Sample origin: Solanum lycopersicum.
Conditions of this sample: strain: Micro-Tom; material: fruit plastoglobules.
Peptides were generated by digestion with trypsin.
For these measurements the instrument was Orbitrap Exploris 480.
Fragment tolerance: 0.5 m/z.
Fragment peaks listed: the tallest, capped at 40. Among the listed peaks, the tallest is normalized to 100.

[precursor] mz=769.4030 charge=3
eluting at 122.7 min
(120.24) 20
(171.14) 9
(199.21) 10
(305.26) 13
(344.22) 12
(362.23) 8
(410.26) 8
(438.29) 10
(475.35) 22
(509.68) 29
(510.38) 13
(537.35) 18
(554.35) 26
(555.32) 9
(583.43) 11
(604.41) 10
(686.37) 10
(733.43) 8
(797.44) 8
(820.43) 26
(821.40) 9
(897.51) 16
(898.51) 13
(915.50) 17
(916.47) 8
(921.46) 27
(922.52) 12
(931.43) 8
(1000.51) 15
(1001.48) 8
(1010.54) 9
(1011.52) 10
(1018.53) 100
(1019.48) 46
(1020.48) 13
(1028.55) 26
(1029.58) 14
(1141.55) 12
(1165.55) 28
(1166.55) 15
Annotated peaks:
  305.26 y3
  475.35 y5
  604.41 y6
  733.43 y7
  820.43 y8
  921.46 y9
  1018.53 y10
  509.68 y10^2
  1165.55 y11
  583.43 y11^2
  171.14 b4^2
  554.35 b6
  915.50 b9
  1028.55 b10
  1141.55 b11
  1000.51 y10-H2O
  438.29 b5-NH3
  537.35 b6-NH3
  797.44 b8-NH3
  897.51 b9-H2O
  1010.54 b10-H2O
  1011.52 b10-NH3
  120.24 F immonium
  555.32 b6 M+1
  821.40 y8 M+1
  922.52 y9 M+1
  1019.48 y10 M+1
  1029.58 b10 M+1
  1166.55 y11 M+1
Peptide: SGPVNVPYTLLFPTSEEGLTGK, almost certain, 99%
Matched intensity: 84%
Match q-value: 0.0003
Neutral mass: 2305.187 Da
Order taken from the database: S1-V4, N5-V6, P7-T9, G18-L19, T20-K22